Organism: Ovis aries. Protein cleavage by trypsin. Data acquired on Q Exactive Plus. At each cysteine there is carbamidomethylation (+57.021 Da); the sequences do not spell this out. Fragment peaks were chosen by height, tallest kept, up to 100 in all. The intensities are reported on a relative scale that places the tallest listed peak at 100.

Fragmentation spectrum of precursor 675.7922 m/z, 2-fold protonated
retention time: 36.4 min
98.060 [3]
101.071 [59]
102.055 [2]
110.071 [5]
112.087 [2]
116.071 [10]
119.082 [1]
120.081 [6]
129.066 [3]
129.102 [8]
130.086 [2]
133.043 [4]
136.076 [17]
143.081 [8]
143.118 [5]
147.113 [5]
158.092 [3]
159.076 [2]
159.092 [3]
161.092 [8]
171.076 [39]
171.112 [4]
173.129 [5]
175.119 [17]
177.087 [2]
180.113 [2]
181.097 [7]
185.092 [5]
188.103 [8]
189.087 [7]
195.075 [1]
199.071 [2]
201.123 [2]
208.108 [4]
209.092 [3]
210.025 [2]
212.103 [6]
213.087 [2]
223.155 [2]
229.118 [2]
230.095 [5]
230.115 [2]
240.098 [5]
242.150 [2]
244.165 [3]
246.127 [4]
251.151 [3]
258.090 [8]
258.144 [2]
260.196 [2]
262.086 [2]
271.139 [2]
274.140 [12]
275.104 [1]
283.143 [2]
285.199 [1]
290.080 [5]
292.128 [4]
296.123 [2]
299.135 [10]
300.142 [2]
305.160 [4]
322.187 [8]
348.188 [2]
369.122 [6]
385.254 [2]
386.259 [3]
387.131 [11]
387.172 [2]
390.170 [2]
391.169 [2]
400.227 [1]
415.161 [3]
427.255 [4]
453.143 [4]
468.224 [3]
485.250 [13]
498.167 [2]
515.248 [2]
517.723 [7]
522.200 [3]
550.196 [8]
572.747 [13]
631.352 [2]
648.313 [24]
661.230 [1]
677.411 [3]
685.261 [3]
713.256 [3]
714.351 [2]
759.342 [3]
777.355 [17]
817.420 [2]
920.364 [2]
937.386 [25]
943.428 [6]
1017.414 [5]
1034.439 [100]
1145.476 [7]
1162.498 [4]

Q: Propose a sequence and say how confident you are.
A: STQPCEYYFR, almost certain, 99%

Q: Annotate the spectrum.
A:
175.119: y1
322.187: y2
485.250: y3
648.313: y4
777.355: y5
937.386: y6
1034.439: y7
517.723: y7(2+)
1162.498: y8
189.087: b2
158.092: y1-17
305.160: y2-17
468.224: y3-17
759.342: y5-18
920.364: y6-17
1017.414: y7-17
1145.476: y8-17
572.747: y8-18(2+)
171.076: b2-18
299.135: b3-18
685.261: b6-18
161.092: a2
212.103: internal TQ-18
230.095: internal PC-28
230.115: internal TQ
258.090: internal PC
262.086: internal CE-28
290.080: internal CE
369.122: internal PCE-18
387.131: internal PCE
453.143: internal CEY
550.196: internal PCEY
713.256: internal PCEYY
101.071: imm Q
102.055: imm E
112.087: imm R-17
120.081: imm F
133.043: imm C(cam)
136.076: imm Y

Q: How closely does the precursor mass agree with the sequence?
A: Error -0.9 ppm vs. calculated m/z 675.7928.

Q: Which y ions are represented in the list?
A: y1, y2, y3, y4, y5, y6, y7 and y8.

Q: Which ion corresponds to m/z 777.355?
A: The ion at m/z 777.355 is y5, corresponding to the last 5 residues (EYYFR), charge 1+.

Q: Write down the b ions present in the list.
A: b2.